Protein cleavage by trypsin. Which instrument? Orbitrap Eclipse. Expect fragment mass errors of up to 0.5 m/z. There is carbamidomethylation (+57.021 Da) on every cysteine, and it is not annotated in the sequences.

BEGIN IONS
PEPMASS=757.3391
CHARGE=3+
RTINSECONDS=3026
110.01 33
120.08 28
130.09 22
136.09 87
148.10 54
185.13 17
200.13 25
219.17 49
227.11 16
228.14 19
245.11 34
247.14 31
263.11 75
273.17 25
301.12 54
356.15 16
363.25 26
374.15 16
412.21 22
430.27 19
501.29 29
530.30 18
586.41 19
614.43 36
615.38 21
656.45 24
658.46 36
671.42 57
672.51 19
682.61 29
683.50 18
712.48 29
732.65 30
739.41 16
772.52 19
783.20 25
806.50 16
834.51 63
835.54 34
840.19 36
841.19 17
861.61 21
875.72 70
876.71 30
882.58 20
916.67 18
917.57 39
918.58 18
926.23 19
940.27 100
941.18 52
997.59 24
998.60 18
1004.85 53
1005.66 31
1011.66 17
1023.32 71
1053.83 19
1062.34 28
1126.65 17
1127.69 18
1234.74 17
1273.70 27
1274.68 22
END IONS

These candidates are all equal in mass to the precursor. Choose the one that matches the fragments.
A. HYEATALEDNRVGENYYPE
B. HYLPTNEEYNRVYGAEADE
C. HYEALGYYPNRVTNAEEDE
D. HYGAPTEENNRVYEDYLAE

C, i.e. HYEALGYYPNRVTNAEEDE. Ion matches (b and y): 8 for A, 8 for B, 18 for C and 5 for D.

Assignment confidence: 99%
Fragment ions:
940.27 b16(2+)
136.09 Y immonium
263.11 y2
875.72 b15(2+)
834.51 b7
671.42 b6
301.12 b2
148.10 y1
1004.85 b17(2+)
614.43 b5
840.19 b14(2+)
835.54 b7 13C
245.11 y2-18
110.01 H immonium
732.65 b12(2+)
501.29 b4
1062.34 b18(2+)
1273.70 y11
783.20 b13(2+)
273.17 a2
997.59 b8
130.09 y1-18
412.21 b3-18
1274.68 y11 13C
586.41 a5
430.27 b3
672.51 b6 13C
998.60 b8 13C
806.50 a7
374.15 y3-18